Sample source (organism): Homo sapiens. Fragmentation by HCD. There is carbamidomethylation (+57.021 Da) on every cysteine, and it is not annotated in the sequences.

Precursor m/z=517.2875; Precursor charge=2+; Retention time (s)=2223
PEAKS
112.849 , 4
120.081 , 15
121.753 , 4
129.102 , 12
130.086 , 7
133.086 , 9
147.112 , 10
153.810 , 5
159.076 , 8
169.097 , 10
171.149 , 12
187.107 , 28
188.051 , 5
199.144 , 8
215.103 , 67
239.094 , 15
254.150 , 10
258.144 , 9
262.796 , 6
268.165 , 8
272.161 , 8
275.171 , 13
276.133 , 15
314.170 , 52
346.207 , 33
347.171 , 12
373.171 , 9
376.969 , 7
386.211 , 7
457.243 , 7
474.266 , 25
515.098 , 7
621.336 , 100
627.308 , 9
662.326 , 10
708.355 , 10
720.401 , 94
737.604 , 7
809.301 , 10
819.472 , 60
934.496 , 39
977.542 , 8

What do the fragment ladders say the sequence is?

With a charge of 2+, the precursor at m/z 517.2875 amounts to 1032.560 Da as a neutral molecule.

y-ion series, C-terminus onward, starting at 19.018 (water plus a proton):
y1 147.112: +128.094 = K
y2 275.171: +128.059 = Q
y3 346.207: +71.036 = A
y4 474.266: +128.059 = Q
y5 621.336: +147.070 = F
y6 720.401: +99.065 = V
y7 819.472: +99.071 = V
y8 934.496: +115.024 = D
Beyond the last y ion, up to the whole peptide (MH+): 99.07 = V

b ladder (N-terminus first), start = proton (1.007):
b2 215.103: +214.096 = a gap, perhaps D + V
b3 314.170: +99.067 = V

The spectrum is assigned to VDVVFQAQK, calculated mass 1032.560 Da.

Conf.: 99%
Annotation: 120.081 (imm(F)), 129.102 (y1-H2O), 130.086 (y1-NH3), 147.112 (y1), 171.149 (internal VV-CO), 187.107 (a2), 199.144 (internal VV), 215.103 (b2), 258.144 (y2-NH3), 275.171 (y2), 276.133 (internal FQ), 314.170 (b3), 346.207 (y3), 347.171 (internal FQA), 457.243 (y4-NH3), 474.266 (y4), 621.336 (y5), 720.401 (y6), 819.472 (y7), 934.496 (y8)